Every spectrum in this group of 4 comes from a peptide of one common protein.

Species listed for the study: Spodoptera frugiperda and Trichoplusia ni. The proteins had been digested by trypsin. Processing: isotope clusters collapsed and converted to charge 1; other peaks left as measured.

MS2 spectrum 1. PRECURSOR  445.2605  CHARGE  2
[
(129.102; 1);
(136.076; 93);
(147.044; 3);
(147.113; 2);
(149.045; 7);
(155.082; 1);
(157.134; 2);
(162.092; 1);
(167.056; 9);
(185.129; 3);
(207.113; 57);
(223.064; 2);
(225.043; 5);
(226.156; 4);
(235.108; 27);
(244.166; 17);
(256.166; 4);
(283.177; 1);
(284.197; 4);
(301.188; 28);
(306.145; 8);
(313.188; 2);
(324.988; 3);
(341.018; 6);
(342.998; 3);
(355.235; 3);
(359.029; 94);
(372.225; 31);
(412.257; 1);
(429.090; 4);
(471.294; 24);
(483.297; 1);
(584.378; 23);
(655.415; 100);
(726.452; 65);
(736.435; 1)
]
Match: YAALVAGPK 0.99
Interpreted peaks:
- 147.11: y1
- 244.17: y2
- 301.19: y3
- 372.23: y4
- 471.29: y5
- 584.38: y6
- 655.42: y7
- 726.45: y8
- 235.11: b2
- 306.15: b3
- 129.10: y1-H2O
- 226.16: y2-H2O
- 283.18: y3-H2O
- 207.11: a2
- 155.08: GP internal
- 157.13: AL-CO internal
- 185.13: AL internal
- 256.17: AAL internal
- 284.20: ALV internal
- 355.24: AALV internal
- 136.08: imm(Y)

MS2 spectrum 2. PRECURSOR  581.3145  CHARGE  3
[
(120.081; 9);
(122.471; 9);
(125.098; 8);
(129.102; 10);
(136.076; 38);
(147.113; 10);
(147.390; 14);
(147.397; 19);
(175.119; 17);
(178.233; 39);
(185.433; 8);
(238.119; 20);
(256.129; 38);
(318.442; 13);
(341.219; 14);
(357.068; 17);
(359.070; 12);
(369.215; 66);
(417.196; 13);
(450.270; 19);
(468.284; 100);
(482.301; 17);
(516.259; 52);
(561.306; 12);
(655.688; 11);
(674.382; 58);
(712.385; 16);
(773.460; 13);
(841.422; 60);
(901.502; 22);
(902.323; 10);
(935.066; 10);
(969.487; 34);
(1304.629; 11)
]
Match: RMEVPVEQVLEEKR 0.99
Interpreted peaks:
- 175.12: y1
- 561.31: y4
- 674.38: y5
- 773.46: y6
- 901.50: y7
- 417.20: b3
- 516.26: b4
- 712.39: b6
- 841.42: b7
- 969.49: b8
- 341.22: QVL internal

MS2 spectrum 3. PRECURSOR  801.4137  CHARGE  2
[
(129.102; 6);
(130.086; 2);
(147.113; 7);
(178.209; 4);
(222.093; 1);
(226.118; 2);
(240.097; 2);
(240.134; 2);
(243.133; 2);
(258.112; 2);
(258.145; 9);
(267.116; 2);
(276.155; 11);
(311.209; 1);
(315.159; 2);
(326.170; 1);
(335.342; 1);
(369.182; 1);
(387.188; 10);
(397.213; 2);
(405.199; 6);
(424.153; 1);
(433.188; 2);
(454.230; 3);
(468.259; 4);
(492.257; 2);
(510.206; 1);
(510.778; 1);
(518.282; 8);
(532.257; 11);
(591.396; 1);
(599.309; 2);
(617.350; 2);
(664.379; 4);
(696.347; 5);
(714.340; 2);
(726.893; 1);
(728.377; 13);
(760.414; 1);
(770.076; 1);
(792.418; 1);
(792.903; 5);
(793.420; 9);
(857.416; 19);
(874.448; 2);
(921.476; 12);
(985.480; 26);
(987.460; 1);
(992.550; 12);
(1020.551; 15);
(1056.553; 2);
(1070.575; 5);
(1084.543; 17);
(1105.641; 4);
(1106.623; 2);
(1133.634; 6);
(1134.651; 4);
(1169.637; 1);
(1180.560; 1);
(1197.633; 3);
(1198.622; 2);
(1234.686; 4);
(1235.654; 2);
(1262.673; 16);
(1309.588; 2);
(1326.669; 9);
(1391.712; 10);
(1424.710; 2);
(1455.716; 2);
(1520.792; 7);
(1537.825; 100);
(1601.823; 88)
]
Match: RM(+15.99)EVPVEQVLEEK 0.99
Interpreted peaks:
- 147.11: y1
- 276.16: y2
- 405.20: y3
- 518.28: y4
- 617.35: y5
- 874.45: y7
- 1070.58: y9
- 1169.64: y10
- 433.19: b3
- 532.26: b4
- 728.38: b6
- 857.42: b7
- 985.48: b8
- 1084.54: b9
- 1197.63: b10
- 599.31: b10²⁺
- 1326.67: b11
- 1455.72: b12
- 129.10: y1-H2O
- 130.09: y1-NH3
- 258.15: y2-H2O
- 387.19: y3-H2O
- 468.26: b4-CH4SO
- 664.38: b6-CH4SO
- 793.42: b7-CH4SO
- 921.48: b8-CH4SO
- 1020.55: b9-CH4SO
- 1133.63: b10-CH4SO
- 1262.67: b11-CH4SO
- 1391.71: b12-CH4SO
- 1056.55: a9
- 792.42: precursor-H2O²⁺
- 792.90: precursor-NH3²⁺
- 1601.82: precursor
- 326.17: EVP internal
- 454.23: PVEQ internal

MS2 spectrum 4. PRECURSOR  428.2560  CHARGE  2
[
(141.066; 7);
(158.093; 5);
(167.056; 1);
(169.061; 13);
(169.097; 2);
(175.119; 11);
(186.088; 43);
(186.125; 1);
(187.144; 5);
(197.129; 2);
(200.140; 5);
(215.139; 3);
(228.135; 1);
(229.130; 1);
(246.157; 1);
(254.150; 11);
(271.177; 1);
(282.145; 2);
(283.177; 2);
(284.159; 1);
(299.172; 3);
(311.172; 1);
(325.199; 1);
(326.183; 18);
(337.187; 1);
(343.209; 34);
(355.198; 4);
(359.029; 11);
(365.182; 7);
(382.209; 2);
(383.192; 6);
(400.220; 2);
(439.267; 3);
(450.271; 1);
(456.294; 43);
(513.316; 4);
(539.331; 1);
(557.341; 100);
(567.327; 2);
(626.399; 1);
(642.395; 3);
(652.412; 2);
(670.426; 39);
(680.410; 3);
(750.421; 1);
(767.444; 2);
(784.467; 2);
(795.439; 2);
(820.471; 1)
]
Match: ANITLPAR 0.99
Interpreted peaks:
- 175.12: y1
- 246.16: y2
- 343.21: y3
- 456.29: y4
- 557.34: y5
- 670.43: y6
- 784.47: y7
- 186.09: b2
- 299.17: b3
- 400.22: b4
- 229.13: y2-NH3
- 325.20: y3-H2O
- 326.18: y3-NH3
- 439.27: y4-NH3
- 539.33: y5-H2O
- 652.41: y6-H2O
- 767.44: y7-NH3
- 169.06: b2-NH3
- 282.15: b3-NH3
- 382.21: b4-H2O
- 383.19: b4-NH3
- 158.09: a2
- 271.18: a3
- 169.10: PA internal
- 187.14: IT-CO internal
- 197.13: IT-H2O internal
- 200.14: NI-CO internal
- 215.14: IT internal
- 228.14: NI internal

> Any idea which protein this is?
Heterogeneous nuclear ribonucleoprotein U-like protein 1 (LOC113505054, A0A7E5WSU1, Trichoplusia ni).

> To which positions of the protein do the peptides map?
RMEVPVEQVLEEK (607-619), RMEVPVEQVLEEKR (607-620), YAALVAGPK (805-813), ANITLPAR (963-970).

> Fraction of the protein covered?
The peptides cover 31 of the 1300 residues, i.e. 2%.